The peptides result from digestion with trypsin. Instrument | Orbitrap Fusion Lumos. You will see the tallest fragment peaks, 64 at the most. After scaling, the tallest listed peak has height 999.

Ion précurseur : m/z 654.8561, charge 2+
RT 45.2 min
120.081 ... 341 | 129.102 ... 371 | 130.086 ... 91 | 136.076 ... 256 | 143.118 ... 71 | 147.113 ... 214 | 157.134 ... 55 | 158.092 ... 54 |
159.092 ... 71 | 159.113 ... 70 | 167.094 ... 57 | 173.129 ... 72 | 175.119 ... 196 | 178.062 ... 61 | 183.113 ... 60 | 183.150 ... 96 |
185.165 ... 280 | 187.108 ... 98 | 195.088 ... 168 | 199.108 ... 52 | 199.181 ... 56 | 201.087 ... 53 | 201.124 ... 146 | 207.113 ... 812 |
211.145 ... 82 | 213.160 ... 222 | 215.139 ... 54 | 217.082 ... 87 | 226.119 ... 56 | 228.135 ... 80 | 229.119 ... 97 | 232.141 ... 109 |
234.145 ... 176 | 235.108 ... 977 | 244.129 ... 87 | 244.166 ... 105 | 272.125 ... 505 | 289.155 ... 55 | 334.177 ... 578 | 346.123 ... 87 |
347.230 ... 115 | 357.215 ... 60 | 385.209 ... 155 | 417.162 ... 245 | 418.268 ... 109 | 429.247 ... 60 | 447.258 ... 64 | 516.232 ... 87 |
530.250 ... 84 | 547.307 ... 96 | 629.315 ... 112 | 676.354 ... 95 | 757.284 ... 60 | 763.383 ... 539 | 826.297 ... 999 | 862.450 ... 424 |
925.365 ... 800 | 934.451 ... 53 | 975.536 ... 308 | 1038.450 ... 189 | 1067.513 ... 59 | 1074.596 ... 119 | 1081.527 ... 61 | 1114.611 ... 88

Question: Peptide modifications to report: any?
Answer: Modifications to report: none.

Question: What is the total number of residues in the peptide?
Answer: 12 amino acid residues.

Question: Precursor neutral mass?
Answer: It comes to 1307.698 Da, via (m/z − 1.00728) × 2.

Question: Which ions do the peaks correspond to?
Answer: y1 +K (147.113) | y2 +S (234.145) | y3 +I (347.230) | y4 +A (418.268) | y5 +E (547.307) | y6 +E (676.354) | y7 +S (763.383) | y8 +V (862.450) | y9 +L (975.536) | y10 +V (1074.596) | b2 +SF (235.108) | b3 +V (334.177) | b4 +L (447.258) | y1-H2O (129.102) | y1-NH3 (130.086) | b4-H2O (429.247) | a2 (207.113) | int. VS-CO (159.113) | int. IS-CO (173.129) | int. IS-H2O (183.113) | int. VL-CO (185.165) | int. VS (187.108) | int. EA (201.087) | int. IS (201.124) | int. VL (213.160) | int. SE (217.082) | int. SEE (346.123) | int. SEEA (417.162) | F immonium (120.081)

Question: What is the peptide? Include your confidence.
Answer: {"SFVLVSEEAISK": "99%"}

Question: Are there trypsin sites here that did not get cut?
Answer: No, none.

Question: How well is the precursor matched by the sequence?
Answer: The error is +0.3 ppm, given a calculated m/z of 654.8559.